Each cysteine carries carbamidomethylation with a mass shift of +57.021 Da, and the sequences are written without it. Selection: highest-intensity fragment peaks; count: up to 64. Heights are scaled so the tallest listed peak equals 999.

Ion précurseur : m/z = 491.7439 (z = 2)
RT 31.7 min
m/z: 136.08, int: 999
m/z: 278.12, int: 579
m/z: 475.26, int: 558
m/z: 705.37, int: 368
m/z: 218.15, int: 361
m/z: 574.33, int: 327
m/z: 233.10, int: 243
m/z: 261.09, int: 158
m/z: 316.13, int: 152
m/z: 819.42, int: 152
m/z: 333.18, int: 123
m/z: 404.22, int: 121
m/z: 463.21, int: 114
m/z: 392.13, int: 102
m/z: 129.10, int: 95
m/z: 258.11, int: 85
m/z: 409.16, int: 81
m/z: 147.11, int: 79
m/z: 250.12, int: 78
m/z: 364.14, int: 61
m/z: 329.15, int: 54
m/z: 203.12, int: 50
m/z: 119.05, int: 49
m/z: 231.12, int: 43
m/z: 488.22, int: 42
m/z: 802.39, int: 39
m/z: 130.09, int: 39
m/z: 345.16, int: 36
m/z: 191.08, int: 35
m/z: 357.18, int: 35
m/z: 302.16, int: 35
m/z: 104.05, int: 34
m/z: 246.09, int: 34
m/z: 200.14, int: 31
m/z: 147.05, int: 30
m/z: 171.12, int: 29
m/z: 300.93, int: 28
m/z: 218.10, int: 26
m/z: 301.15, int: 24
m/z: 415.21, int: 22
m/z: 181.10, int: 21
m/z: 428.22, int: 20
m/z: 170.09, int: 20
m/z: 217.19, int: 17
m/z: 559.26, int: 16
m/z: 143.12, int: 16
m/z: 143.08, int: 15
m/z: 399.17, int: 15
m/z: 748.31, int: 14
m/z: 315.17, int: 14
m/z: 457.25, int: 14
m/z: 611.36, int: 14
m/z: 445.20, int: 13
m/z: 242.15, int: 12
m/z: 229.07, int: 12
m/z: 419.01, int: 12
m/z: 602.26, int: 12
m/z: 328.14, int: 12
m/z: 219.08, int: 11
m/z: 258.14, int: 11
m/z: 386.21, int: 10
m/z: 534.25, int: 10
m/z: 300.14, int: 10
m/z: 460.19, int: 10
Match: YNMVAADAK
Match confidence: very high
Molecular formula: C42H67N11O14S | Calculated monoisotopic mass: 981.4590 Da | Intensity explained: 82% | Residues the ladder does not order: none
Fragment assignments: immonium M 104.05 | y1-H2O 129.10 | y1-NH3 130.09 | immonium Y 136.08 | internal AA 143.08 | internal VA-CO 143.12 | y1 147.11 | internal VA 171.12 | y2-H2O 200.14 | internal MV-CO 203.12 | y2 218.15 | internal MV 231.12 | internal VAA 242.15 | internal NM 246.09 | a2 250.12 | internal AAD 258.11 | b2-NH3 261.09 | b2 278.12 | internal MVA 302.16 | y3-H2O 315.17 | internal AADA 329.15 | y3 333.18 | internal NMV 345.16 | internal VAAD 357.18 | y4-H2O 386.21 | b3-NH3 392.13 | y4 404.22 | b3 409.16 | y5-H2O 457.25 | y5 475.26 | y6 574.33 | y7 705.37 | b7-NH3 748.31 | y8-NH3 802.39 | y8 819.42

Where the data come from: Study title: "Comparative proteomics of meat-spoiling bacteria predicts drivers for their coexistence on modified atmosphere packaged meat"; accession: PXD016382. Experimental condition: material: bacterial cells; medium: meat simulation medium; time: exponential growth phase. The protein sample was treated with trypsin for digestion. Acquired on Q Exactive HF-X with HCD.